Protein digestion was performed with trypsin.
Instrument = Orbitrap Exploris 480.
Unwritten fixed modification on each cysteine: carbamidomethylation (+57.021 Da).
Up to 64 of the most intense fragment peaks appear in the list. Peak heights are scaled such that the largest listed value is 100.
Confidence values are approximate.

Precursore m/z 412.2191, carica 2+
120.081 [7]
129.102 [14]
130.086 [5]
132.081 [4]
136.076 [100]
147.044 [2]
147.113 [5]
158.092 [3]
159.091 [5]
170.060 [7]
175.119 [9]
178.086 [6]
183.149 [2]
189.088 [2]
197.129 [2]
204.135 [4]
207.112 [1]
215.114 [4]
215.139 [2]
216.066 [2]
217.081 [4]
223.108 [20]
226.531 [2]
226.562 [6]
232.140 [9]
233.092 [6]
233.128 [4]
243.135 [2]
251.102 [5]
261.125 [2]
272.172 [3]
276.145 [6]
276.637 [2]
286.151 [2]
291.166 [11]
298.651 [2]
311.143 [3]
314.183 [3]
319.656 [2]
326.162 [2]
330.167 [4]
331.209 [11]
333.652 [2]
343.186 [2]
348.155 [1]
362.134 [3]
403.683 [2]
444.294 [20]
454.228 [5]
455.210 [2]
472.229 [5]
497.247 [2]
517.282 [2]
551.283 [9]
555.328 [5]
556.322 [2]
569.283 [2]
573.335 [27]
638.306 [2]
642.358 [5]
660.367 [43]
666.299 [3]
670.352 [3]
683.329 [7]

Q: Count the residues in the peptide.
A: Peptide length = 7 residues.

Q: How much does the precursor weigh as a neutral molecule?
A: That works out to 822.424 Da: (m/z − 1.00728) × 2.

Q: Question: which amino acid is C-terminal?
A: Arginine [R].

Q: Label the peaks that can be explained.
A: 136.076 (immonium Y) | 158.092 (y1-NH3) | 175.119 (y1) | 189.088 (SE-CO internal) | 215.114 (y2-NH3) | 215.139 (EL-CO internal) | 217.081 (SE internal) | 223.108 (a2) | 232.140 (y2) | 233.092 (b2-H2O) | 243.135 (EL internal) | 251.102 (b2) | 314.183 (y3-NH3) | 330.167 (SEL internal) | 331.209 (y3) | 362.134 (b3-H2O) | 444.294 (y4) | 555.328 (y5-H2O) | 573.335 (y5) | 642.358 (y6-H2O) | 660.367 (y6)

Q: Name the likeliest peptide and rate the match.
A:
1. YSELVGR (99%)
Probably co-isolated: WREPNPYSGK/3 at m/z 411.87, with 147.113 (y1) | 204.135 (y2) | 291.166 (y3) | 343.186 (b2) | 454.228 (y4) | 472.229 (b3) | 551.283 (y5) | 569.283 (b4) | 683.329 (b5)